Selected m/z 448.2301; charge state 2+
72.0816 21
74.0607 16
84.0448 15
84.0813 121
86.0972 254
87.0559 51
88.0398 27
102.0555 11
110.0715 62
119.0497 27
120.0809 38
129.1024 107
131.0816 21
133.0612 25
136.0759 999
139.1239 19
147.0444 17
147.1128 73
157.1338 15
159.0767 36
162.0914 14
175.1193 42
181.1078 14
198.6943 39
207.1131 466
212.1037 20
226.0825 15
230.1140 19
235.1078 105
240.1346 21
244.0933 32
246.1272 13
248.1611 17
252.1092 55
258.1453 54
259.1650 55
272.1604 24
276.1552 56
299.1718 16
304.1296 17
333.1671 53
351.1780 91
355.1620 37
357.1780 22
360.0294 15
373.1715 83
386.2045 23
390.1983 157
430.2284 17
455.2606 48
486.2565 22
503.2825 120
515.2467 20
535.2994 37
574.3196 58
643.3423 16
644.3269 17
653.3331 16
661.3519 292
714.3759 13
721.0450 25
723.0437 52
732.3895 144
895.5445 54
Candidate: YASALNEK (confidence 0.99)
Molecular formula: C39H62N10O14
Mass error: +1.1 ppm
Matched intensity: 78%
Backbone bonds with an ion: 7 of 7
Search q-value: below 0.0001
Source protein: OmpA family protein (FUT82_08765, A0A0B7GWQ9)
Stretches of unproven order: none
Assignments: {"84.04": "immonium E-H2O", "84.08": "immonium K-NH3", "86.10": "immonium L/I", "87.06": "immonium N", "102.06": "immonium E", "129.10": "y1-H2O", "131.08": "internal-AS-CO", "136.08": "immonium Y", "147.11": "y1", "159.08": "internal-AS", "207.11": "a2", "212.10": "internal-ASA-H2O", "226.08": "internal-NE-H2O", "230.11": "internal-ASA", "235.11": "b2", "244.09": "internal-NE", "258.15": "y2-H2O", "272.16": "internal-SAL", "276.16": "y2", "299.17": "internal-ALN", "304.13": "b3-H2O", "357.18": "internal-LNE", "373.17": "y3-NH3", "386.20": "internal-SALN", "390.20": "y3", "486.26": "y4-NH3", "503.28": "y4", "574.32": "y5", "643.34": "y6-H2O", "644.33": "y6-NH3", "661.35": "y6", "714.38": "y7-H2O", "732.39": "y7"}

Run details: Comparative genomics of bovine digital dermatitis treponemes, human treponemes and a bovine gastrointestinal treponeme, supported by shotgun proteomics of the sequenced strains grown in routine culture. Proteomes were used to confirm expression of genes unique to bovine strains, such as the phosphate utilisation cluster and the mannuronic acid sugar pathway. Experimental condition: organism: Treponema phagedenis; material: cell pellet. Digest: trypsin. Data were collected on Q Exactive.